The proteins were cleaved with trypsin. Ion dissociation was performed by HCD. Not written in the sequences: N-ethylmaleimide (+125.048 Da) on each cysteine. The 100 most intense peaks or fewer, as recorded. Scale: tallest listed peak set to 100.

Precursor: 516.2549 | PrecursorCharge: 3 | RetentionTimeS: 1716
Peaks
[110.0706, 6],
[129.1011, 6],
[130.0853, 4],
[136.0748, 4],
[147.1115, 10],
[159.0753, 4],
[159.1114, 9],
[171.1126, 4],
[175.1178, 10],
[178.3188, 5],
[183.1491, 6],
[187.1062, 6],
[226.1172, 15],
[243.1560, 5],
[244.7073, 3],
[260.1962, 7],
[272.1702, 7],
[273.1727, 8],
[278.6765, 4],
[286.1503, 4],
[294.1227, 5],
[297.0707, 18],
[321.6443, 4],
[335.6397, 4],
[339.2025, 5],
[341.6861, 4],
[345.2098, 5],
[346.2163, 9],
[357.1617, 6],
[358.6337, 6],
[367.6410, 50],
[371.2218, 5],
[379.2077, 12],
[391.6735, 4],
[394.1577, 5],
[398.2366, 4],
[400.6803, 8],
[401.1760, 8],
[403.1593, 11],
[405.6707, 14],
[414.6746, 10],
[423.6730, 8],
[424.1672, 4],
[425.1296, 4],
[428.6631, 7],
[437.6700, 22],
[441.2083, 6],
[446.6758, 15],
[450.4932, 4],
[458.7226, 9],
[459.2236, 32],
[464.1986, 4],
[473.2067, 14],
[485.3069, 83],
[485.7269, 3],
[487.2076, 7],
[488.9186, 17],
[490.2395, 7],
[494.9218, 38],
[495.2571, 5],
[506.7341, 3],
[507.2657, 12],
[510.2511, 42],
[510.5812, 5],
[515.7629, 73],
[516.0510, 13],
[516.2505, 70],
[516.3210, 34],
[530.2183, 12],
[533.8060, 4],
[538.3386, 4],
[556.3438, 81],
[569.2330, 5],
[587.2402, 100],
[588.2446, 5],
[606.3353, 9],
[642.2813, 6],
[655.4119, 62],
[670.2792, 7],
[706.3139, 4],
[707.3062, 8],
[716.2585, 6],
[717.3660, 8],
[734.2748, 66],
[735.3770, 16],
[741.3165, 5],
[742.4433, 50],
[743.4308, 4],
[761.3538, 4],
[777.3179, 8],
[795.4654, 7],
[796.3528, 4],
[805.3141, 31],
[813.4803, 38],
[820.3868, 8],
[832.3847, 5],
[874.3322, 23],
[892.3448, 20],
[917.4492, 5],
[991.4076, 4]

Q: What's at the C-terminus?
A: K, lysine.

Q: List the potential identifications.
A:
  REDEGM[Oxidation]ASVAPQIK [99%]

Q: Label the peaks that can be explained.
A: 147.1115: y1 | 260.1962: y2 | 485.3069: y4 | 243.1560: y4(2+) | 556.3438: y5 | 278.6765: y5(2+) | 655.4119: y6 | 742.4433: y7 | 813.4803: y8 | 286.1503: b2 | 401.1760: b3 | 530.2183: b4 | 587.2402: b5 | 294.1227: b5(2+) | 734.2748: b6 | 367.6410: b6(2+) | 805.3141: b7 | 403.1593: b7(2+) | 892.3448: b8 | 446.6758: b8(2+) | 991.4076: b9 | 129.1011: y1-H2O | 130.0853: y1-NH3 | 795.4654: y8-H2O | 398.2366: y8-H2O(2+) | 569.2330: b5-H2O | 670.2792: b6-CH4SO | 716.2585: b6-H2O | 358.6337: b6-H2O(2+) | 741.3165: b7-CH4SO | 394.1577: b7-H2O(2+) | 874.3322: b8-H2O | 437.6700: b8-H2O(2+) | 487.2076: b9-H2O(2+) | 777.3179: a7 | 494.9218: precursor-CH4SO(3+) | 510.2511: precursor-H2O(3+) | 516.2505: precursor(3+) | 159.0753: internal AS | 159.1114: internal SV-CO | 171.1126: internal VA | 187.1062: internal SV | 226.1172: internal PQ | 339.2025: internal PQI | 495.2571: precursor-CH4SO(3+) 13C | 510.5812: precursor-H2O(3+) 13C | 588.2446: b5 13C

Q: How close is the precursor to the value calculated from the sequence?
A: m/z calculated: 516.2558. Resulting error: -1.8 ppm.

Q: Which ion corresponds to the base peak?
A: m/z 587.2402 is due to b5, that is, the first 5 residues (REDEG), charge 1+.

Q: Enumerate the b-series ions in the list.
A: b2, b3, b4, b5, b6, b7, b8 and b9.

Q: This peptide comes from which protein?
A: SART-1 protein (FGENESH: predicted gene_16.133, A0A0K3CVB0, Rhodotorula toruloides), residues 493 to 506 (not unique: other genes encoding it, 1).